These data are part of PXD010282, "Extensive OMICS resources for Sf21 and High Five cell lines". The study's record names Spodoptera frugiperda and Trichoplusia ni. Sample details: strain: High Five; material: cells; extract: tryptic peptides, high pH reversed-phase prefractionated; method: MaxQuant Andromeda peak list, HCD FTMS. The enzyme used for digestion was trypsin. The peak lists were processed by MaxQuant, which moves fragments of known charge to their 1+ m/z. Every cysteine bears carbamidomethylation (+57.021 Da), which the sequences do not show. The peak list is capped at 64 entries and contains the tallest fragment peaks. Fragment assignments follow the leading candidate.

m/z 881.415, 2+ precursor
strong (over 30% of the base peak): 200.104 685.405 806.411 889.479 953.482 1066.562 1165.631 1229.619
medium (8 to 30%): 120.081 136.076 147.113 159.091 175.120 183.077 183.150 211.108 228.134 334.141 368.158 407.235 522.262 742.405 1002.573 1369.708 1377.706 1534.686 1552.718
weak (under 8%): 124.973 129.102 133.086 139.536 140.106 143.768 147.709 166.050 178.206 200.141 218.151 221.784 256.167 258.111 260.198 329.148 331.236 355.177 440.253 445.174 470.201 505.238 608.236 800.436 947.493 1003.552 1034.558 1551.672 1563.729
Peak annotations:
147.113  y1 +K
218.151  y2 +A
331.236  y3 +L
685.405  y6 +PAW
800.436  y7 +D
947.493  y8 +F
1534.686  y13
228.134  b2 +VQ
129.102  y1-H2O
211.108  b2-NH3
200.141  a2
355.177  int(PAW)
120.081  imm(F)
159.091  imm(W)
Possible identities:
#1 VQNDGDWFDPAWLAK (prob. 99%)
Modified residues: none
Molecular formula: C82H112N20O24
Monoisotopic mass: 1760.8158 Da
Backbone bonds with an ion: 7 of 14
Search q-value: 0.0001
Protein: non-specific serine/threonine protein kinase (LOC113494461, A0A7E5VK74)
Organism: Trichoplusia ni
Order not shown by the fragments: V1-Q2, N3-W7, P10-W12